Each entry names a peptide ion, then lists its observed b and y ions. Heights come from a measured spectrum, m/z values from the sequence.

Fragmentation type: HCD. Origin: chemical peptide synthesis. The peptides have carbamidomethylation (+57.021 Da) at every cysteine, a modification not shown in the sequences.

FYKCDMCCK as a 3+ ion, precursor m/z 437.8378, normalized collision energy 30
mass=147.113 | ab=40 | annotation=y1
mass=234.091 | ab=1 | annotation=y3(2+)
mass=307.143 | ab=27 | annotation=y2
mass=311.139 | ab=1 | annotation=b2
mass=357.649 | ab=7 | annotation=b5(2+)
mass=467.174 | ab=53 | annotation=y3
mass=501.187 | ab=68 | annotation=y7(2+)
mass=582.719 | ab=47 | annotation=y8(2+)
mass=598.215 | ab=28 | annotation=y4
mass=713.242 | ab=24 | annotation=y5
mass=714.292 | ab=13 | annotation=b5
mass=873.272 | ab=100 | annotation=y6
mass=1001.367 | ab=5 | annotation=y7

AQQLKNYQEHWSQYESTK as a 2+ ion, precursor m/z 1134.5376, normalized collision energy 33
mass=200.103 | ab=56 | annotation=b2
mass=328.162 | ab=100 | annotation=b3
mass=335.193 | ab=51 | annotation=y3
mass=441.246 | ab=43 | annotation=b4
mass=464.235 | ab=20 | annotation=y4
mass=627.298 | ab=21 | annotation=y5
mass=755.357 | ab=18 | annotation=y6
mass=842.389 | ab=53 | annotation=y7
mass=846.447 | ab=15 | annotation=b7
mass=914.418 | ab=39 | annotation=y14(2+)
mass=967.445 | ab=21 | annotation=b15(2+)
mass=970.961 | ab=16 | annotation=y15(2+)
mass=1028.468 | ab=61 | annotation=y8
mass=1165.527 | ab=42 | annotation=y9
mass=1240.607 | ab=16 | annotation=b10
mass=1426.686 | ab=17 | annotation=b11

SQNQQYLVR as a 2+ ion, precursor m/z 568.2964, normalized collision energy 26
mass=175.119 | ab=24 | annotation=y1
mass=216.098 | ab=60 | annotation=b2
mass=274.187 | ab=15 | annotation=y2
mass=330.141 | ab=7 | annotation=b3
mass=387.271 | ab=18 | annotation=y3
mass=403.730 | ab=1 | annotation=y6(2+)
mass=458.199 | ab=6 | annotation=b4
mass=460.751 | ab=10 | annotation=y7(2+)
mass=524.780 | ab=5 | annotation=y8(2+)
mass=550.335 | ab=28 | annotation=y4
mass=586.258 | ab=5 | annotation=b5
mass=678.393 | ab=28 | annotation=y5
mass=749.321 | ab=3 | annotation=b6
mass=806.452 | ab=23 | annotation=y6
mass=862.405 | ab=2 | annotation=b7
mass=920.495 | ab=100 | annotation=y7
mass=961.474 | ab=2 | annotation=b8

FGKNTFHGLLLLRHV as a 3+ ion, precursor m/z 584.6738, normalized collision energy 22
mass=118.086 | ab=21 | annotation=y1
mass=255.145 | ab=32 | annotation=y2
mass=333.192 | ab=17 | annotation=b3
mass=411.246 | ab=16 | annotation=y3
mass=416.709 | ab=66 | annotation=b7(2+)
mass=445.219 | ab=40 | annotation=b8(2+)
mass=460.806 | ab=20 | annotation=y8(2+)
mass=501.761 | ab=100 | annotation=b9(2+)
mass=524.330 | ab=42 | annotation=y4
mass=529.335 | ab=12 | annotation=y9(2+)
mass=558.303 | ab=83 | annotation=b10(2+)
mass=614.846 | ab=60 | annotation=b11(2+)
mass=637.414 | ab=66 | annotation=y5
mass=653.393 | ab=15 | annotation=y11(2+)
mass=671.388 | ab=12 | annotation=b12(2+)
mass=710.415 | ab=97 | annotation=y12(2+)
mass=749.438 | ab=29 | annotation=b13(2+)
mass=750.498 | ab=58 | annotation=y6
mass=774.462 | ab=11 | annotation=y13(2+)
mass=802.973 | ab=28 | annotation=y14(2+)
mass=817.968 | ab=25 | annotation=b14(2+)
mass=863.583 | ab=24 | annotation=y7
mass=920.604 | ab=33 | annotation=y8

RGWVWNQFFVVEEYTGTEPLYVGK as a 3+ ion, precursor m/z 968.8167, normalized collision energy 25
mass=204.134 | ab=72 | annotation=y2
mass=303.203 | ab=33 | annotation=y3
mass=464.233 | ab=9 | annotation=b7(2+)
mass=466.266 | ab=13 | annotation=y4
mass=499.278 | ab=14 | annotation=b4
mass=537.767 | ab=18 | annotation=b8(2+)
mass=611.301 | ab=34 | annotation=b9(2+)
mass=660.835 | ab=53 | annotation=b10(2+)
mass=676.403 | ab=55 | annotation=y6
mass=710.370 | ab=33 | annotation=b11(2+)
mass=774.891 | ab=21 | annotation=b12(2+)
mass=805.445 | ab=25 | annotation=y7
mass=839.412 | ab=44 | annotation=b13(2+)
mass=906.493 | ab=24 | annotation=y8
mass=927.458 | ab=16 | annotation=b7
mass=963.515 | ab=100 | annotation=y9
mass=971.468 | ab=11 | annotation=b15(2+)
mass=1064.562 | ab=54 | annotation=y10
mass=1074.527 | ab=22 | annotation=b8
mass=1221.595 | ab=39 | annotation=b9
mass=1227.626 | ab=26 | annotation=y11
mass=1320.664 | ab=51 | annotation=b10
mass=1356.668 | ab=21 | annotation=y12
mass=1419.732 | ab=24 | annotation=b11
mass=1485.711 | ab=20 | annotation=y13

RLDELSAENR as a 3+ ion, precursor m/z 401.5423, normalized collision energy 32
mass=175.119 | ab=24 | annotation=y1
mass=245.124 | ab=2 | annotation=y4(2+)
mass=270.192 | ab=5 | annotation=b2
mass=288.640 | ab=1 | annotation=y5(2+)
mass=289.162 | ab=31 | annotation=y2
mass=314.177 | ab=1 | annotation=b5(2+)
mass=345.182 | ab=3 | annotation=y6(2+)
mass=357.693 | ab=1 | annotation=b6(2+)
mass=385.219 | ab=55 | annotation=b3
mass=418.204 | ab=35 | annotation=y3
mass=489.242 | ab=35 | annotation=y4
mass=514.262 | ab=100 | annotation=b4
mass=576.274 | ab=62 | annotation=y5
mass=627.346 | ab=18 | annotation=b5
mass=714.378 | ab=3 | annotation=b6
mass=785.415 | ab=1 | annotation=b7

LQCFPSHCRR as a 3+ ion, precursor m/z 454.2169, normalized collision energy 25
mass=166.114 | ab=2 | annotation=y2(2+)
mass=175.119 | ab=11 | annotation=y1
mass=242.150 | ab=12 | annotation=b2
mass=406.701 | ab=6 | annotation=y6(2+)
mass=480.235 | ab=13 | annotation=y7(2+)
mass=560.250 | ab=100 | annotation=y8(2+)
mass=624.280 | ab=28 | annotation=y9(2+)

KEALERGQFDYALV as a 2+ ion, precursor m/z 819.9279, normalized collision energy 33
mass=118.086 | ab=12 | annotation=y1
mass=231.170 | ab=30 | annotation=y2
mass=258.145 | ab=8 | annotation=b2
mass=329.182 | ab=9 | annotation=b3
mass=456.749 | ab=5 | annotation=b8(2+)
mass=530.283 | ab=11 | annotation=b9(2+)
mass=571.309 | ab=4 | annotation=b5
mass=587.796 | ab=83 | annotation=b10(2+)
mass=655.841 | ab=19 | annotation=y11(2+)
mass=669.328 | ab=57 | annotation=b11(2+)
mass=691.359 | ab=21 | annotation=y12(2+)
mass=704.846 | ab=100 | annotation=b12(2+)
mass=727.410 | ab=8 | annotation=b6
mass=761.388 | ab=27 | annotation=b13(2+)
mass=912.490 | ab=11 | annotation=b8
mass=1059.558 | ab=5 | annotation=b9
mass=1174.585 | ab=23 | annotation=b10
mass=1381.711 | ab=9 | annotation=y12
mass=1408.686 | ab=13 | annotation=b12

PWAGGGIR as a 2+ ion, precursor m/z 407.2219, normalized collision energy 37
mass=175.119 | ab=21 | annotation=y1
mass=284.139 | ab=15 | annotation=b2
mass=288.203 | ab=1 | annotation=y2
mass=345.224 | ab=2 | annotation=y3
mass=355.176 | ab=1 | annotation=b3
mass=402.246 | ab=6 | annotation=y4
mass=459.267 | ab=31 | annotation=y5
mass=530.305 | ab=100 | annotation=y6
mass=716.384 | ab=60 | annotation=y7

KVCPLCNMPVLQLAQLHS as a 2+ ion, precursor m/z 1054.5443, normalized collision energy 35
mass=228.171 | ab=8 | annotation=b2
mass=243.109 | ab=100 | annotation=y2
mass=356.193 | ab=19 | annotation=y3
mass=388.201 | ab=32 | annotation=b3
mass=484.251 | ab=19 | annotation=y4
mass=550.756 | ab=9 | annotation=b9(2+)
mass=555.289 | ab=25 | annotation=y5
mass=598.338 | ab=8 | annotation=b5
mass=600.290 | ab=5 | annotation=b10(2+)
mass=656.832 | ab=10 | annotation=b11(2+)
mass=668.373 | ab=13 | annotation=y6
mass=720.862 | ab=12 | annotation=b12(2+)
mass=758.369 | ab=6 | annotation=b6
mass=777.404 | ab=11 | annotation=b13(2+)
mass=796.431 | ab=11 | annotation=y7
mass=872.412 | ab=14 | annotation=b7
mass=909.515 | ab=13 | annotation=y8
mass=1003.452 | ab=33 | annotation=b8
mass=1105.636 | ab=46 | annotation=y10
mass=1199.573 | ab=16 | annotation=b10
mass=1312.657 | ab=11 | annotation=b11
mass=1350.720 | ab=8 | annotation=y12
mass=1440.716 | ab=6 | annotation=b12

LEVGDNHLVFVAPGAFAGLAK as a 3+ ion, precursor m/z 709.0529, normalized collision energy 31
mass=147.113 | ab=9 | annotation=y1
mass=218.150 | ab=6 | annotation=y2
mass=243.134 | ab=34 | annotation=b2
mass=331.234 | ab=2 | annotation=y3
mass=342.202 | ab=2 | annotation=b3
mass=388.255 | ab=11 | annotation=y4
mass=416.240 | ab=71 | annotation=y9(2+)
mass=451.758 | ab=9 | annotation=y10(2+)
mass=459.293 | ab=9 | annotation=y5
mass=489.256 | ab=4 | annotation=b9(2+)
mass=562.790 | ab=9 | annotation=b10(2+)
mass=606.361 | ab=11 | annotation=y6
mass=612.325 | ab=3 | annotation=b11(2+)
mass=677.398 | ab=5 | annotation=y7
mass=734.420 | ab=29 | annotation=y8
mass=765.353 | ab=13 | annotation=b7
mass=831.472 | ab=100 | annotation=y9
mass=878.437 | ab=23 | annotation=b8
mass=902.509 | ab=27 | annotation=y10
mass=942.012 | ab=9 | annotation=y19(2+)
mass=977.505 | ab=30 | annotation=b9
mass=1001.578 | ab=12 | annotation=y11
mass=1124.573 | ab=37 | annotation=b10
mass=1148.646 | ab=8 | annotation=y12
mass=1223.642 | ab=12 | annotation=b11
mass=1247.715 | ab=6 | annotation=y13
mass=1294.679 | ab=12 | annotation=b12